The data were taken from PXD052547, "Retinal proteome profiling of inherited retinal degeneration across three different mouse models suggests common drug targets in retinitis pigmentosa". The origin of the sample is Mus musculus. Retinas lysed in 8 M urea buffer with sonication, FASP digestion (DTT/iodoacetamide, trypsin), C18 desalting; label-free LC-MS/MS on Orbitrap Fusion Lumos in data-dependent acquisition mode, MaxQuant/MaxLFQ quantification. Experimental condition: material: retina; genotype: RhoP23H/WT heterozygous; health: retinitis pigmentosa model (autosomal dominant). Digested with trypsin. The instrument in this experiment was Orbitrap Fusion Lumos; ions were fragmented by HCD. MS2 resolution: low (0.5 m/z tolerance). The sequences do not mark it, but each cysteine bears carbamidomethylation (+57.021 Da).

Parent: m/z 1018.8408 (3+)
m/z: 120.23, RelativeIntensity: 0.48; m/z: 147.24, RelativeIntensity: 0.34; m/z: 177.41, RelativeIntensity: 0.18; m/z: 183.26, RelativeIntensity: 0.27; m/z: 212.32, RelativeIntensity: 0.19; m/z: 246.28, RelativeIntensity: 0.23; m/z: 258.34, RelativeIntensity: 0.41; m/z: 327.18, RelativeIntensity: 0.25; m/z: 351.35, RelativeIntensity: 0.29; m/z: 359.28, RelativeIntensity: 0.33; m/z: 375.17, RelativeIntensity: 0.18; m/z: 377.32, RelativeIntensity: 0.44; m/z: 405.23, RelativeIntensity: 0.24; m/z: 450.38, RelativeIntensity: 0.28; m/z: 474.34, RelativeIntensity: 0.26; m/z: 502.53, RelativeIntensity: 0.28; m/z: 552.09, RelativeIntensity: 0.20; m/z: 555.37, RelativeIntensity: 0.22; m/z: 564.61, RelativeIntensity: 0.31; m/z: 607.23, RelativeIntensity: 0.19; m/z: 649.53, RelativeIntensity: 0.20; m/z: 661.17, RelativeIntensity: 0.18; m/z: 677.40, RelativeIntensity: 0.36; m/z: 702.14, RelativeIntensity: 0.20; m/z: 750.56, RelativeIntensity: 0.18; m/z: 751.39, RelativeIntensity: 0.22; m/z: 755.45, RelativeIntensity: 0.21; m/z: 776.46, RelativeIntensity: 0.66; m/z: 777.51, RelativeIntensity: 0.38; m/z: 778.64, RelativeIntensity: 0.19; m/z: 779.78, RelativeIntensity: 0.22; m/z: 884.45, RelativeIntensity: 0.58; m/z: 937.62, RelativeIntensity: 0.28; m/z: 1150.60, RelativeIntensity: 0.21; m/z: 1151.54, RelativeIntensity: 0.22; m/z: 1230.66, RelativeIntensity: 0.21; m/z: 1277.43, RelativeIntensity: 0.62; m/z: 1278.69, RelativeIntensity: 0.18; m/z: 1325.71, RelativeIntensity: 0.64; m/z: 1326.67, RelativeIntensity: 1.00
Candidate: EAGFPPGVVN[Deamidated]IVPGYGPTAGAAISSHMDVDK (prob. 60%) / EAGFPPGVVNIVPGYGPTAGAAISSHMDVDK selected as M+1 (prob. 15%) / EAGFPPGVVNIVPGYGPTAGGAISSHMDIDK selected as M+1 (prob. 5%) / something unlisted (prob. 20%)
Neutral mass: 3053.501 Da
Explained peaks, taking the likeliest candidate: 120.23 -> immonium F, 147.24 -> y1, 183.26 -> b2-H2O, 258.34 -> b3, 405.23 -> b4, 474.34 -> a5, 502.53 -> b5, 552.09 -> y10++, 607.23 -> y5, 702.14 -> y14++, 755.45 -> b8, 884.45 -> y27+++, 937.62 -> y19++, 1150.60 -> y23++, 1230.66 -> y12, 1277.43 -> y26++, 1278.69 -> b13, 1325.71 -> y27++